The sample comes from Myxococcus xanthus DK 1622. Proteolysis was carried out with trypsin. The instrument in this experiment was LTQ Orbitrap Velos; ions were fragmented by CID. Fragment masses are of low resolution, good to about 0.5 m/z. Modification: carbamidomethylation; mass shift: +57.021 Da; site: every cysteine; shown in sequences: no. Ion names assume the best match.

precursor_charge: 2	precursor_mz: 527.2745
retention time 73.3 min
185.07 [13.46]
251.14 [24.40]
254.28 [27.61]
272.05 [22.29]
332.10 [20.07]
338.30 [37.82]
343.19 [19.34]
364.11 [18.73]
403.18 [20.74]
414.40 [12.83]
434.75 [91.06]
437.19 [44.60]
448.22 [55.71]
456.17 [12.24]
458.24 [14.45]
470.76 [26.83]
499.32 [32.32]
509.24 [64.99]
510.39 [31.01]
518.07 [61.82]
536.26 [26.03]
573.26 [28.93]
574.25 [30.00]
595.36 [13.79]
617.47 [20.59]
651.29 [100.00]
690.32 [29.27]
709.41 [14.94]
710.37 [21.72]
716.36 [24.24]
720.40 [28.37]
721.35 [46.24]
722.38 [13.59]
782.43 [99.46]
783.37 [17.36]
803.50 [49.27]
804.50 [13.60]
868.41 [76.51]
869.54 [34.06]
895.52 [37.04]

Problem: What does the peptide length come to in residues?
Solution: Residue count: 9.

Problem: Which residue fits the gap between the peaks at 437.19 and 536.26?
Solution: The gap equals 99.07 and corresponds to valine (V), which has a residue mass of 99.07.

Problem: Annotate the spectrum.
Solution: 338.30 = y2 +YR, 437.19 = y3 +V, 536.26 = y4 +V, 651.29 = y5 +D, 782.43 = y6 +M, 895.52 = y7 +L, 448.22 = y7(2+), 272.05 = b3 +ASL, 403.18 = b4 +M, 617.47 = b6 +DV, 716.36 = b7 +V, 254.28 = b3-H2O, 783.37 = y6 13C

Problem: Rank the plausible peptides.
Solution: ASLMDVVYR, probability 99%

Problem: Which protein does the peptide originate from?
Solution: Threonine synthase (thrC, Q1D6W7), residues 23 to 31.